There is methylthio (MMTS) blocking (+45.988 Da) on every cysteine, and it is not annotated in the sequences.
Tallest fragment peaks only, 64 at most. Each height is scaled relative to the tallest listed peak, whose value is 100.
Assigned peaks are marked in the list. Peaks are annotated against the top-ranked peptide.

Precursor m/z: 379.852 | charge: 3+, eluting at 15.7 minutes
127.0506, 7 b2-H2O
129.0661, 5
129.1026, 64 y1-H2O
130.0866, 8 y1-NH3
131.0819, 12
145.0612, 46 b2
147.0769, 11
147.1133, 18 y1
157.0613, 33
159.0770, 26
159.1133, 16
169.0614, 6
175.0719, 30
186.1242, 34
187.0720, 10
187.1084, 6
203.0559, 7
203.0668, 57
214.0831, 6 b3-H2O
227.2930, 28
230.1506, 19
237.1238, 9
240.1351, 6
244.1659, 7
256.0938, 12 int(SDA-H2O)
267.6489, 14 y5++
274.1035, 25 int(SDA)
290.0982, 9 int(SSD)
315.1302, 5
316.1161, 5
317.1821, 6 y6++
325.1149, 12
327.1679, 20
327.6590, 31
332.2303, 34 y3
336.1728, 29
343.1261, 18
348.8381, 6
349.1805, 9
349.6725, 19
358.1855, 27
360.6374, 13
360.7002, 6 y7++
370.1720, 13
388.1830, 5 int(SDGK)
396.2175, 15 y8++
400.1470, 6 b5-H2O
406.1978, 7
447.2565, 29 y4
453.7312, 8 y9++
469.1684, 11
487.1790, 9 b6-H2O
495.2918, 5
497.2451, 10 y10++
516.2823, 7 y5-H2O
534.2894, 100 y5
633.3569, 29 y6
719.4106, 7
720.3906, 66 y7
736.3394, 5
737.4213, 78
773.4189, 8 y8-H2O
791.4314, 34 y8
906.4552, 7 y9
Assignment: GSSDASVSDGKK 99%
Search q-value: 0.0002
Precursor neutral mass: 1136.534 Da
Peptide ends: one end was not made by the enzyme
Stretches of unproven order: G1-S2, G10-K11

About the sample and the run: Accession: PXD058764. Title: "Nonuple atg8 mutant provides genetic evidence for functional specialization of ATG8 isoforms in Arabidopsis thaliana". The specimen is from Arabidopsis thaliana. The study tests whether the nine ATG8 isoforms of Arabidopsis thaliana have specialised functions, using a nonuple atg8 mutant complemented with single isoforms. Proximity labelling proteomics (TurboID fused to ATG8A or ATG8H, with TurboID alone as control) in seedlings under nitrogen starvation or control medium identifies isoform-specific interactors. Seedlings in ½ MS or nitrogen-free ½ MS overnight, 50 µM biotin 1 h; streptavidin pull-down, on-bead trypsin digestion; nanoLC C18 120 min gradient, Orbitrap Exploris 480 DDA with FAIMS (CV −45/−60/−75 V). Protease for the digest: trypsin. The instrument was Orbitrap Exploris 480, and the fragmentation method was HCD.